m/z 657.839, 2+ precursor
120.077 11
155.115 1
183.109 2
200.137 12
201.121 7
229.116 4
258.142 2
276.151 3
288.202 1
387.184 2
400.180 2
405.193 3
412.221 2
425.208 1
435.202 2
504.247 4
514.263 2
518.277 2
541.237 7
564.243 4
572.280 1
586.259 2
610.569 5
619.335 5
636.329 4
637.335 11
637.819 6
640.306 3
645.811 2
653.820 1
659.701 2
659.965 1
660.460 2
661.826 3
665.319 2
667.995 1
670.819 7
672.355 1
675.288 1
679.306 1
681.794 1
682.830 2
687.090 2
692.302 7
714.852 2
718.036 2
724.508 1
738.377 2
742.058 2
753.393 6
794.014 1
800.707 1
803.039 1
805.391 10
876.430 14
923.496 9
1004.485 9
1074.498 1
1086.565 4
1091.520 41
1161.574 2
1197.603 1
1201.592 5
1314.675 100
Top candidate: IDYGIIVHGDGGV, 0.90
PTMs: none; Calculated monoisotopic mass: 1313.6616 Da; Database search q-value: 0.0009; Species: Cuniculiplasma divulgatum; Observed mass: 1313.663 Da
Identified fragments: a(2) at 201.12, b(2) at 229.12, y(6) at 541.24, y(7) at 640.31, y(8) at 753.39, y(10) at 923.50, y(11) at 1086.57, b(12) at 1197.60, y(12) at 1201.59, p at 1314.68

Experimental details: organism=Cuniculiplasma divulgatum. The sample: strain: S5 (JCM 30642T); material: cells; medium: modified DSMZ medium 88. The peptides come from proteins digested with trypsin.